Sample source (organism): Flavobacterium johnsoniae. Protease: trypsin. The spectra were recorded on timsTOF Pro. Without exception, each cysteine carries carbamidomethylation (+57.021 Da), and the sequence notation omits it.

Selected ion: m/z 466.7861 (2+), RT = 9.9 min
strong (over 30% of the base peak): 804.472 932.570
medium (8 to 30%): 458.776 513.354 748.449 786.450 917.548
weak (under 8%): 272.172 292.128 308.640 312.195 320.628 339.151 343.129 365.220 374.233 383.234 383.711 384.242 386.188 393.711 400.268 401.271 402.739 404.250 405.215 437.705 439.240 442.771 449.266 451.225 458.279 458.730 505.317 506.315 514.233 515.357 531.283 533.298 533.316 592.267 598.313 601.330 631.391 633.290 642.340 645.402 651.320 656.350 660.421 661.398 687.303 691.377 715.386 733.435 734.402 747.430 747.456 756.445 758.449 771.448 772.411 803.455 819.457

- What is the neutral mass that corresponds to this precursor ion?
  M = (m/z − 1.00728) × 2 = 931.558 Da.

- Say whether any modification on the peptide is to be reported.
  Negative.

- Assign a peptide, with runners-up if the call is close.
  KGSFLKPR [99%]

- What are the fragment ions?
  272.172 (y2); 400.268 (y3); 513.354 (y4); 660.421 (y5); 747.456 (y6); 374.233 (y6^2+); 804.472 (y7); 402.739 (y7^2+); 533.316 (b5); 661.398 (b6); 758.449 (b7); 383.234 (y3-NH3); 365.220 (y6-H2O^2+); 786.450 (y7-H2O); 505.317 (a5); 458.279 (p-NH3^2+); 932.570 (p); 292.128 (int(GSF)); 405.215 (int(GSFL))

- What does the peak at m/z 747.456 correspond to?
  Peak m/z 747.456 -> y6: the last 6 residues (SFLKPR), charge 1+.